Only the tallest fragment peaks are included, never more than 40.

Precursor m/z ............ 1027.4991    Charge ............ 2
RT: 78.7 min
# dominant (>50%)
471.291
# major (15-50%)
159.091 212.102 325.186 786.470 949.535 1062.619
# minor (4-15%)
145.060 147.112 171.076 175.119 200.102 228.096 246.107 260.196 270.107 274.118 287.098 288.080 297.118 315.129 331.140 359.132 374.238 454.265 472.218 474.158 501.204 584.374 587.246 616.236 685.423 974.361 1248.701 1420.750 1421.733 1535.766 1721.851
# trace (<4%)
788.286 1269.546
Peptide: SGTSWDD[Carbamidomethyl]WLYTTLPNLK
Match probability: 0.90
Alternative assignments: none
Modified residues: carbamidomethylation on D7
Chemical formula: C94H136N22O30
Matched intensity: 90%
Taxon: Phaeodactylum tricornutum
Interpreted peaks: 145.060 [b_2], 147.112 [y_1], 159.091 [Imm-W], 212.102 [int. PN], 228.096 [b_3-H2O], 246.107 [b_3], 260.196 [y_2], 274.118 [int. SW], 288.080 [int. DD[Carbamidomethyl]], 315.129 [b_4-H2O], 325.186 [int. LPN], 331.140 [int. D[Carbamidomethyl]W-CO], 359.132 [int. D[Carbamidomethyl]W], 374.238 [y_3], 454.265 [y_4-NH3], 471.291 [y_4], 472.218 [int. D[Carbamidomethyl]WL], 474.158 [int. WDD[Carbamidomethyl]], 501.204 [b_5-H2O], 584.374 [y_5], 587.246 [int. DD[Carbamidomethyl]WL], 616.236 [b_6-H2O], 685.423 [y_6], 786.470 [y_7], 788.286 [b_7-H2O], 949.535 [y_8], 974.361 [b_8-H2O], 1062.619 [y_9], 1248.701 [y_10], 1420.750 [y_11], 1535.766 [y_12], 1721.851 [y_13]

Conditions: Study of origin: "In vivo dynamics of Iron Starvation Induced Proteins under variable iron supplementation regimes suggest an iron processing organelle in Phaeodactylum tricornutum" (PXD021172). In terms of species, the sample is from Phaeodactylum tricornutum. Sample conditions: material: cells. Cleaved with trypsin. Acquired on Q Exactive Plus.